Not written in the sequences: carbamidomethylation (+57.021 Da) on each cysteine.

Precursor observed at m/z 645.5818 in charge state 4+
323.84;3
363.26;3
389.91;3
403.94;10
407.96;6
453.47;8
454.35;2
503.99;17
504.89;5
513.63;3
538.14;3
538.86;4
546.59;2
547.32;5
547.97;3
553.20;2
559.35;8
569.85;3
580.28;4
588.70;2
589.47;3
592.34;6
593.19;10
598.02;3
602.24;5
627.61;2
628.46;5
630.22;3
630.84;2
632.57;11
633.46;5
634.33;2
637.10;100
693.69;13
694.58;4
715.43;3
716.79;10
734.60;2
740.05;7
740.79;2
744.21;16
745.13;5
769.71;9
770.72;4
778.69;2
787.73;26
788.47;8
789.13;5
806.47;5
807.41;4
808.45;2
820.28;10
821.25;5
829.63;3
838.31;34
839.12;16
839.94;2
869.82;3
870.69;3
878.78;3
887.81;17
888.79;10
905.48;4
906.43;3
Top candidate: KAYPWCVTSTTTSYFLKPTVTK (confidence 90%)
Modified residues: only the fixed ones
Molecular formula: C120H183N27O34S
Matched intensity: 33%
Stretches of unproven order: K1-Y3, P4-C6, T11-K22
Fragment ions: 693.69: y12^2+, 744.21: y13^2+, 787.73: y14^2+, 838.31: y15^2+, 559.35: y15^3+, 887.81: y16^2+, 363.26: b3, 806.47: b6, 403.94: b6^2+, 905.48: b7, 453.47: b7^2+, 503.99: b8^2+

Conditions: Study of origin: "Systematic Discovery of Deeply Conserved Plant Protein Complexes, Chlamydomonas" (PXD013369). The biological source of the sample is Chlamydomonas reinhardtii. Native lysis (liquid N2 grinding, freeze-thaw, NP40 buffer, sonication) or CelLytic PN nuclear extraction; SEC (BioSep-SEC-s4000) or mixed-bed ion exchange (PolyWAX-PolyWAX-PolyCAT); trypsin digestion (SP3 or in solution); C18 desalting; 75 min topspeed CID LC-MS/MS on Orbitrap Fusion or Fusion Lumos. Sample details: run type: fraction series; strain: UTEX 2337 (cell wall-less); material: whole cells; extract: nuclear extract (CelLytic PN kit); method: size exclusion fractionation (BioSep-SEC-s4000), Orbitrap Fusion; fraction: 34. Digested with trypsin. The fragment scans are low resolution (about ±0.5 m/z).